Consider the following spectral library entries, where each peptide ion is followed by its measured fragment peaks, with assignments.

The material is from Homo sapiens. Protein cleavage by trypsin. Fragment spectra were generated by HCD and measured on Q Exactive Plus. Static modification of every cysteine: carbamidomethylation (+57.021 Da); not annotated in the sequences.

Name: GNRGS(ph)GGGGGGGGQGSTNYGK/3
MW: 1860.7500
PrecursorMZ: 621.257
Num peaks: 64
101.071 115 imm(Q)
115.050 369 internal GG
115.087 81
127.050 104
129.066 80
129.102 680 y1-H2O
130.086 100 y1-NH3
132.076 142
136.076 291 imm(Y)
147.112 269 y1
172.071 155 b2
184.071 117
186.087 244 internal GQ
186.124 132 y2-H2O
198.087 102
204.135 755 y2
212.139 80
229.093 102 internal GGGG
299.145 92
313.144 96 b8-H3PO4 2+
319.144 80
324.133 163
328.172 82 b3
341.654 160 b9-H3PO4 2+
347.655 99
361.651 125
367.197 543 y3
370.163 440 b10-H3PO4 2+
381.158 130
385.192 93 b4
389.668 267
398.674 318 b11-H3PO4 2+
418.181 159
427.189 469 b12-H3PO4 2+
446.690 80
447.697 90 y9-NH3 2+
453.177 93
454.213 156 b5-H3PO4
455.699 103 b13-H3PO4 2+
464.212 160 y4-NH3
476.213 97 y10-NH3 2+
478.195 82
481.239 304 y4
510.196 89
511.234 151 b6-H3PO4
542.610 354
550.946 79
568.254 107 b7-H3PO4
582.287 273 y5
583.281 79
586.271 87
625.288 91
626.268 88
669.316 290 y6
682.300 352 b9-H3PO4
711.324 93
726.343 999 y7
739.317 126 b10-H3PO4
796.336 159 b11-H3PO4
837.373 126 y8-NH3
854.360 96
911.397 94
1293.233 78
1856.426 89
Estimated confidence: very high, 99%